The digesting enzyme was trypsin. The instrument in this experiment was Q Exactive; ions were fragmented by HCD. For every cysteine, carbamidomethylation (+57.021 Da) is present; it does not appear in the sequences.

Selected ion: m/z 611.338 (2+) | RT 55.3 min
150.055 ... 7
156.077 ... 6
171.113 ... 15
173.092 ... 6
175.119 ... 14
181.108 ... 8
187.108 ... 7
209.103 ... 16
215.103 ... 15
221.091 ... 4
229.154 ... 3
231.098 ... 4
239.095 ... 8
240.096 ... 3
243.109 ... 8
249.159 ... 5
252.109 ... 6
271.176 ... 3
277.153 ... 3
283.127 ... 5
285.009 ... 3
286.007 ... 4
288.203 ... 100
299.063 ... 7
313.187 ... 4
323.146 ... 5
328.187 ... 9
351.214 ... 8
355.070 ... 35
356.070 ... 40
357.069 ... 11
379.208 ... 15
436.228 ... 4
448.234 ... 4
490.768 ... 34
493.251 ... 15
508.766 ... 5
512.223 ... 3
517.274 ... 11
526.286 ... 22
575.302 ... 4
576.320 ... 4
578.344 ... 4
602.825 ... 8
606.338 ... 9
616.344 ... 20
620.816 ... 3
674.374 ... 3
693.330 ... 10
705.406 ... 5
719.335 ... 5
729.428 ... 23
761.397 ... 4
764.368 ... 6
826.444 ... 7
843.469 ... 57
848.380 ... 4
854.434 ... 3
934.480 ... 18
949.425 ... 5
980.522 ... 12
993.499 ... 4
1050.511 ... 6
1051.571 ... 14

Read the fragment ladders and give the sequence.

The precursor sits at m/z 611.338 with charge 2+, so the neutral mass is 1220.661 Da.

y ladder, starting at 19.018 for water plus a proton, read from the C-terminus:
y1 175.119: +156.101 = R
y2 288.203: +113.084 = L/I
y4 517.274: +229.071 = maybe D + N; order not shown
y5 616.344: +99.070 = V
y6 729.428: +113.084 = L/I
y7 843.469: +114.041 = N
y8 980.522: +137.053 = H
y9 1051.571: +71.049 = A
Spacing between the final y ion and MH+: 170.10 = maybe A + V, or G + L/I; order not shown

b-ion series, N-terminus onward, starting at 1.007 (a proton):
b2 171.113: +170.106 = maybe A + V, or G + L/I; order not shown
b4 379.208: +208.095 = maybe A + H; order not shown
b5 493.251: +114.043 = N
b6 606.338: +113.087 = L/I
b7 705.406: +99.068 = V
b9 934.480: +229.074 = maybe D + N; order not shown
What is left from the last b ion to MH+ less water: 269.18 = maybe L/I + R; order not shown

Combined: <170.106>AHNLV<229.074>LR. These steps give only the mass of each gap. I and L are not distinguished.

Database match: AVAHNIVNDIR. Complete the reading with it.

AV weighs 170.106, for the gap of 170.106.
ND weighs 229.070, for the gap of 229.074.
Calculated mass 1220.663 Da; observed 1220.661 Da.

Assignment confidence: 0.99
Marked peaks:
175.119 → y1 +R
288.203 → y2 +I
517.274 → y4 +ND
616.344 → y5 +V
729.428 → y6 +I
843.469 → y7 +N
980.522 → y8 +H
490.768 → y8++
1051.571 → y9 +A
526.286 → y9++
171.113 → b2 +AV
379.208 → b4 +AH
493.251 → b5 +N
606.338 → b6 +I
705.406 → b7 +V
934.480 → b9 +ND
271.176 → y2-NH3
826.444 → y7-NH3
351.214 → a4
578.344 → a6
602.825 → precursor-NH3++
181.108 → int AH-CO
209.103 → int AH
252.109 → int HN
323.146 → int AHN
436.228 → int AHNI